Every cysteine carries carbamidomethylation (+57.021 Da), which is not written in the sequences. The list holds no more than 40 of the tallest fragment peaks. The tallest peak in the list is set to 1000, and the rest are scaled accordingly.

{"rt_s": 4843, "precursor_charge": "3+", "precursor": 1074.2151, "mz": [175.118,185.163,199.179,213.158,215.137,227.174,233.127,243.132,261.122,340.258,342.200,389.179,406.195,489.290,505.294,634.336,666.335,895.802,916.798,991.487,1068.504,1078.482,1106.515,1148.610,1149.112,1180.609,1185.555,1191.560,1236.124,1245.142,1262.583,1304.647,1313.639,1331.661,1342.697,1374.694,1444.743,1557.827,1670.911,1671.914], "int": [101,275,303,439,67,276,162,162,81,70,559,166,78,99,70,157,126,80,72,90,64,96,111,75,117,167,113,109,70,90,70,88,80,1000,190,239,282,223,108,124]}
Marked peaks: 505.294 y5, 634.336 y6, 991.487 y9, 1106.515 y10, 1331.661 y12, 666.335 y12++, 1444.743 y13, 1557.827 y14, 1670.911 y15, 1180.609 y22++, 1374.694 y25++, 213.158 b2, 342.200 b3, 1313.639 y12-H2O, 1148.610 y22-CH4SO++, 1236.124 y23-NH3++, 1342.697 y25-CH4SO++, 185.163 a2, 199.179 int. IL-CO, 215.137 int. LE-CO, 227.174 int. IL, 233.127 int. PY-CO, 243.132 int. LE, 261.122 int. PY, 340.258 int. ILL, 389.179 int. PYQ, 1149.112 y22-CH4SO++ isotope, 1671.914 y15 isotope
Best candidate: VLEMPYQGGELSM(ox)VILLPKDIEDESTGLK, 90%
Modifications: oxidation on M13 | Mass error: -1.9 ppm | Intensity explained: 85% | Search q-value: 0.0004 | Observed mass: 3219.623 Da | Stretches of unproven order: V1-L2, P5-Q7, G8-V14, P18-K19, I21-D23, S25-K29

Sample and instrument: Source species: Mus musculus. The sample: material: neutrophils; treatment: fMLP; bait GST-Rac1-G15A; extract: GST-Rac1-G15A pull-down, high-pH reversed-phase fractions. Proteolytic enzyme: trypsin. Peptides were fragmented with HCD and the spectra were recorded on Orbitrap Fusion Lumos.